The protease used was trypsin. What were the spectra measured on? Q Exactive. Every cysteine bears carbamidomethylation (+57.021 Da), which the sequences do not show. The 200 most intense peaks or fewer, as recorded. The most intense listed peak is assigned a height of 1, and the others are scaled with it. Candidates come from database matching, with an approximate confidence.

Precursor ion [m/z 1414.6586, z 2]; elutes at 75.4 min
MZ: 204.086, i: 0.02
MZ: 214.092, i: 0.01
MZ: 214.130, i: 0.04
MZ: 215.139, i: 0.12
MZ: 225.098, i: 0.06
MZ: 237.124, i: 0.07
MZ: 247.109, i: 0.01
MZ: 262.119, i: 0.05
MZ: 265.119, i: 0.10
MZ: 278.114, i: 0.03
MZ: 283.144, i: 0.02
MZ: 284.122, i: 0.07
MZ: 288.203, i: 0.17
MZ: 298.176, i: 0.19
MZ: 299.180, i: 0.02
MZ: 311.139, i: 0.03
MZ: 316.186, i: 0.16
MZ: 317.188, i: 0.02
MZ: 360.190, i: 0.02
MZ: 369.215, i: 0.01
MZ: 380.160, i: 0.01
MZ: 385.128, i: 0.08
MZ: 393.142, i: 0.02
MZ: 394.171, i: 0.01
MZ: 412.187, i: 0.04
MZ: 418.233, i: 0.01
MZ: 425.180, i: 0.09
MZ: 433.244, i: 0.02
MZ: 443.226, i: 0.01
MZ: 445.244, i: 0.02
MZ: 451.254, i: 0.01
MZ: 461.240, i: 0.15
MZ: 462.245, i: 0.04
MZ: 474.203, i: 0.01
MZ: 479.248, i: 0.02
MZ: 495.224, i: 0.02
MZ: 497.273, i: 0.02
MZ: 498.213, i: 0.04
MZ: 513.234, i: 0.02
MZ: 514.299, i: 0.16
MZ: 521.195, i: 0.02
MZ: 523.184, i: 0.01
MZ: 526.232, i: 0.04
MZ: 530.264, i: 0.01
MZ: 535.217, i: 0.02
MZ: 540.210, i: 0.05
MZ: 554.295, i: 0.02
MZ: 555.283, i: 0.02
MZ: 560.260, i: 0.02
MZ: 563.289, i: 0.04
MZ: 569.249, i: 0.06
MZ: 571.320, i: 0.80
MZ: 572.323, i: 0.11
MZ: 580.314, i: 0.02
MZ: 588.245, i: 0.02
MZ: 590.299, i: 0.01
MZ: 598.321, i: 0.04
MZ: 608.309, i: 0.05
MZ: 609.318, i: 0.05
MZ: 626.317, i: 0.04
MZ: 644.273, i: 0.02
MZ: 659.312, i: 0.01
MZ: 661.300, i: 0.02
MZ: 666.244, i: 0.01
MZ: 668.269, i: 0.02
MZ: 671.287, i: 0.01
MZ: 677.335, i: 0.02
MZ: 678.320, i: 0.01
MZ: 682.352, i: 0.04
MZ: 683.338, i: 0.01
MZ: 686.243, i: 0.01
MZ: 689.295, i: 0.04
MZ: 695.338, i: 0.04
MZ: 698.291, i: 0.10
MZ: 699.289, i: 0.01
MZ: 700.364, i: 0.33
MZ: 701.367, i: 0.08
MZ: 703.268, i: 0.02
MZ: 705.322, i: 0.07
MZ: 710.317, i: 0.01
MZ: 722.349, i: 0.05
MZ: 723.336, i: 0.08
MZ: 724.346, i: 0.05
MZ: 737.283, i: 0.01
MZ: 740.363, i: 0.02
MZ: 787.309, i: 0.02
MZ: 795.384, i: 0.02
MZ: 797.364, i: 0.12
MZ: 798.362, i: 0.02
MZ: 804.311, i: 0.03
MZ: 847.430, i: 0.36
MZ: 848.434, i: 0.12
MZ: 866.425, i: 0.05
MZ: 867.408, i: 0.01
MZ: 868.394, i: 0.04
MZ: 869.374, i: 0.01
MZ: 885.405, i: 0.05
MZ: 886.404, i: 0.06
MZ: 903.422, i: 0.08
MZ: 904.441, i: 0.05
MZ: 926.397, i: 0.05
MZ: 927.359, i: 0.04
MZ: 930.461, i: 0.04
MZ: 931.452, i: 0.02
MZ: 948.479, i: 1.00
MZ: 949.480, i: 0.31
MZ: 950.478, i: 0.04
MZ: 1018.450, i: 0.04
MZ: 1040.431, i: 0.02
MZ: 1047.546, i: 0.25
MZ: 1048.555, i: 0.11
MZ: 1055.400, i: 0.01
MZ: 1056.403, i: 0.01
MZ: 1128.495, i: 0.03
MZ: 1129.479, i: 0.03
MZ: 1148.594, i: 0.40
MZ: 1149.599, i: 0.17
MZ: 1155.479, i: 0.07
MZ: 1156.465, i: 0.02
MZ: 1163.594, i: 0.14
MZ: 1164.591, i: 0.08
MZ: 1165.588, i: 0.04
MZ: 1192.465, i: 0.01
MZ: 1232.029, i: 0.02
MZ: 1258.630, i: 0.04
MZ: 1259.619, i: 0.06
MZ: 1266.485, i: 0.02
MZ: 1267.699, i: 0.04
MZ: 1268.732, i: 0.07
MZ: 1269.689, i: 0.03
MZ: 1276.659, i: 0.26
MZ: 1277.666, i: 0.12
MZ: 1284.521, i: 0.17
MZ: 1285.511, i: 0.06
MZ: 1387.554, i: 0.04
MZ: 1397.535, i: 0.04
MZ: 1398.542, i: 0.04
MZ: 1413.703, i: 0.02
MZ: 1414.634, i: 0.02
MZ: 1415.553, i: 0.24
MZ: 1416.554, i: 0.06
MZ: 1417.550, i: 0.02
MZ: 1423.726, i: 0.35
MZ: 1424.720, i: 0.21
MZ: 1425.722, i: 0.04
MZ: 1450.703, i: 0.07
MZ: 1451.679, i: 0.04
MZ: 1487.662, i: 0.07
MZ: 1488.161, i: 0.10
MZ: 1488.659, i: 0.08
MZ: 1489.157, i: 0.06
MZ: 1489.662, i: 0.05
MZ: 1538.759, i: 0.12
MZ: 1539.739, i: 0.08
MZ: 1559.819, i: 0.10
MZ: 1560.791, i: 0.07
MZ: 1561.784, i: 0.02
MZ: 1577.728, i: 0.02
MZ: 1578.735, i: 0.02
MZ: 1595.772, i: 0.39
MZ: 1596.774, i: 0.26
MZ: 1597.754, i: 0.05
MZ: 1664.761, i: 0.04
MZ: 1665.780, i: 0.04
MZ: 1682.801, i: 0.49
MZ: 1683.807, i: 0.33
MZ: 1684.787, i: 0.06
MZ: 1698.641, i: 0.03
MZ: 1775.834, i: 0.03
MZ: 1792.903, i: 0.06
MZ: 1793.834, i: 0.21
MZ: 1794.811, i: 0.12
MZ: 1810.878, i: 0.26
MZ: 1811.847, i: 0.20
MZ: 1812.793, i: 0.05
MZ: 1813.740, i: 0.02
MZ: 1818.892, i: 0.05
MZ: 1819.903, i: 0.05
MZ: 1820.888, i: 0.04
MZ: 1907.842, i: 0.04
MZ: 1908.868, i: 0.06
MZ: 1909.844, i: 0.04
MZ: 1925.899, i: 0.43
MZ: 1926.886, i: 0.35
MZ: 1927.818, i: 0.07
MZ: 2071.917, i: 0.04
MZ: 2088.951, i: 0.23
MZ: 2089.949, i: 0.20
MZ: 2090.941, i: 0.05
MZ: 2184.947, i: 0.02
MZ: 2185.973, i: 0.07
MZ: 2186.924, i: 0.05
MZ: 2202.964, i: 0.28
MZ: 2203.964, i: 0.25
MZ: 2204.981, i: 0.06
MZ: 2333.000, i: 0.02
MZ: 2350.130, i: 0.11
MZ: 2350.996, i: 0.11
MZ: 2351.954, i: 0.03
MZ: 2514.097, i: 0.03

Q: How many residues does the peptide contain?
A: Peptide length = 24 residues.

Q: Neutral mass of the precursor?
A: Multiplying (m/z − 1.00728) by 2 gives a neutral mass of 2827.303 Da.

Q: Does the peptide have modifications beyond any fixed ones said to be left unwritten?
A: None.

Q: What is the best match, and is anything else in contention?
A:
  TLTYFNYDQSGDFQTVTFEGPEIR (99%)

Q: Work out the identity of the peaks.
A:
| m/z | ion |
|---|---|
| 288.203 | y2 |
| 514.299 | y4 |
| 571.320 | y5 |
| 700.364 | y6 |
| 847.430 | y7 |
| 948.479 | y8 |
| 1047.546 | y9 |
| 1148.594 | y10 |
| 1276.659 | y11 |
| 1423.726 | y12 |
| 1538.759 | y13 |
| 1595.772 | y14 |
| 1682.801 | y15 |
| 1810.878 | y16 |
| 1925.899 | y17 |
| 2088.951 | y18 |
| 215.139 | b2 |
| 316.186 | b3 |
| 479.248 | b4 |
| 626.317 | b5 |
| 740.363 | b6 |
| 903.422 | b7 |
| 1018.450 | b8 |
| 497.273 | y4-NH3 |
| 554.295 | y5-NH3 |
| 682.352 | y6-H2O |
| 683.338 | y6-NH3 |
| 930.461 | y8-H2O |
| 931.452 | y8-NH3 |
| 1258.630 | y11-H2O |
| 1259.619 | y11-NH3 |
| 1793.834 | y16-NH3 |
| 1908.868 | y17-NH3 |
| 2071.917 | y18-NH3 |
| 2185.973 | y19-NH3 |
| 298.176 | b3-H2O |
| 461.240 | b4-H2O |
| 608.309 | b5-H2O |
| 722.349 | b6-H2O |
| 723.336 | b6-NH3 |
| 885.405 | b7-H2O |
| 886.404 | b7-NH3 |
| 1128.495 | b9-H2O |
| 1129.479 | b9-NH3 |
| 451.254 | a4 |
| 598.321 | a5 |
| 237.124 | internal TY-CO |
| 247.109 | internal TY-H2O |
| 262.119 | internal FN |
| 265.119 | internal TY |
| 278.114 | internal NY |
| 283.144 | internal YF-CO |
| 284.122 | internal EGP |
| 311.139 | internal YF |
| 393.142 | internal NYD |
| 412.187 | internal TYF |
| 425.180 | internal YFN |
| 521.195 | internal NYDQ |
| 526.232 | internal TYFN |
| 540.210 | internal FNYD |
| 588.245 | internal YFNY |
| 299.180 | b3-H2O isotope |
| 317.188 | b3 isotope |
| 462.245 | b4-H2O isotope |
| 572.323 | y5 isotope |
| 701.367 | y6 isotope |
| 724.346 | b6-NH3 isotope |
| 848.434 | y7 isotope |
| 949.480 | y8 isotope |
| 950.478 | y8 2nd isotope |
| 1048.555 | y9 isotope |
| 1149.599 | y10 isotope |
| 1277.666 | y11 isotope |
| 1424.720 | y12 isotope |
| 1425.722 | y12 2nd isotope |
| 1596.774 | y14 isotope |
| 1683.807 | y15 isotope |
| 2089.949 | y18 isotope |
| 2090.941 | y18 2nd isotope |

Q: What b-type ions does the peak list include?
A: b2, b3, b4, b5, b6, b7 and b8.

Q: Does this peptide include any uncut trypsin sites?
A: No missed sites.

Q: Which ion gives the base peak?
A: The peak at m/z 948.479 belongs to y8, i.e. the last 8 residues (TFEGPEIR), charge 1+.